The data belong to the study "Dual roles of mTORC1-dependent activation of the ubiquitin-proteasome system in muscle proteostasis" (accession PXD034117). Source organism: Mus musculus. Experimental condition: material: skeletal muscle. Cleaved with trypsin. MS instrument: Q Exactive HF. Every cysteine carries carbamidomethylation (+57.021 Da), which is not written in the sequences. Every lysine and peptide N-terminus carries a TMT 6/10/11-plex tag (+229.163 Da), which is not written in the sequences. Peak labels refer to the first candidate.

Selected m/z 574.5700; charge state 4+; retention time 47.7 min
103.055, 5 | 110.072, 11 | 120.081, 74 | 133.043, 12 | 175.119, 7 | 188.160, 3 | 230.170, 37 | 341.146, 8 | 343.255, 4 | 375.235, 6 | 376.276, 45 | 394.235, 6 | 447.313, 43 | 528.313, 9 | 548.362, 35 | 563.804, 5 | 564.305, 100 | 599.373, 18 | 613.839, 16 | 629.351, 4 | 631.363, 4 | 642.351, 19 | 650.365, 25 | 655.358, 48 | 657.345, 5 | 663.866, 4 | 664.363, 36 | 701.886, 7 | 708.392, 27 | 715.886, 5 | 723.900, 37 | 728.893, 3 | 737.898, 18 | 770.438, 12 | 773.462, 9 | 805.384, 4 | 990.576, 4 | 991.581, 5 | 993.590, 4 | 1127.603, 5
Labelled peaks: 120.081 (imm(F)); 133.043 (imm(C(cam))); 230.170 (whole tag); 341.146 (internal PGAD); 376.276 (y1+); 394.235 (b5++); 447.313 (y2+); 548.362 (y3+); 564.305 (b9++); 613.839 (b10++); 631.363 (b4+); 642.351 (y9++); 655.358 (b11-H2O++); 664.363 (b11++); 708.392 (y4+); 728.893 (b12-H2O++); 737.898 (b12++); 770.438 (b5-NH3+); 1127.603 (b9+)
Peptide call: SQSVRPGADVTFICTAK [0.99]
Calculated monoisotopic mass: 2294.2458 Da | Explained intensity: 75% | Cleavages seen: 11 of 16 | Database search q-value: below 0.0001 | Source protein: Basement membrane-specific heparan sulfate proteoglycan core protein (Hspg2, Q05793) | Organism: Mus musculus | Order not fixed by the main ion series: S1-V4, P6-A8